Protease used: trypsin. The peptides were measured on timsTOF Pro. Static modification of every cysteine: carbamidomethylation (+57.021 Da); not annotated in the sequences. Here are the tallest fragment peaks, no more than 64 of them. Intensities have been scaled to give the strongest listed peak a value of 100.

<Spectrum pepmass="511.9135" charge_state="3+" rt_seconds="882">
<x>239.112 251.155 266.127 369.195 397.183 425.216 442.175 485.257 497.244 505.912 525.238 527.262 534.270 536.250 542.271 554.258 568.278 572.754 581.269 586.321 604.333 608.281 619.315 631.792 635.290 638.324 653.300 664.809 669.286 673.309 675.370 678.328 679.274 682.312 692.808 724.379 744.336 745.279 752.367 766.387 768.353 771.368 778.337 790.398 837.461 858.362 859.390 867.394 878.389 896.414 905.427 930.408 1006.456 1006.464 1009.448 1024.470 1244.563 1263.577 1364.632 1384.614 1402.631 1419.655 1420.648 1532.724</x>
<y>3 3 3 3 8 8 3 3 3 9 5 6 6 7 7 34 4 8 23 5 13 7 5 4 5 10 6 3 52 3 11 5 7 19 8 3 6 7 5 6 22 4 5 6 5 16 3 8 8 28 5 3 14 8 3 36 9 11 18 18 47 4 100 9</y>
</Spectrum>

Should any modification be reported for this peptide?
The answer is no.

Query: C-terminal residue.
Residue: arginine (R).

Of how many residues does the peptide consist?
Its length is 13 residues.

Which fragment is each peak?
m/z 425.22: y3 +YSR
m/z 554.26: y4 +E
m/z 669.29: y5 +D
m/z 768.35: y6 +V
m/z 896.41: y7 +Q
m/z 1024.47: y8 +Q
m/z 581.27: y9++ +H
m/z 631.79: y10++ +T
m/z 682.31: y11++ +T
m/z 1420.65: y12 +G
m/z 638.32: b6
m/z 766.39: b7 +Q
m/z 536.25: y4-H2O
m/z 1006.46: y8-H2O
m/z 572.75: y9-NH3++
m/z 1244.56: y10-H2O
m/z 673.31: y11-H2O++
m/z 1402.63: y12-H2O
m/z 505.91: p-H2O+++
m/z 239.11: int. TH
m/z 266.13: int. HQ
m/z 397.18: int. GTTH

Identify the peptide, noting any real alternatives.
LGTTHQQVDEYSR
ID confidence: 0.99

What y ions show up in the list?
y3, y4, y5, y6, y7, y8, y9, y10, y11 and y12.

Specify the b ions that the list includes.
b6 and b7.

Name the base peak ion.
The peak at m/z 1420.648 is assigned to y12, which represents the last 12 residues (GTTHQQVDEYSR), charge 1+.

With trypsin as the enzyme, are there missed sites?
Missed sites: 0.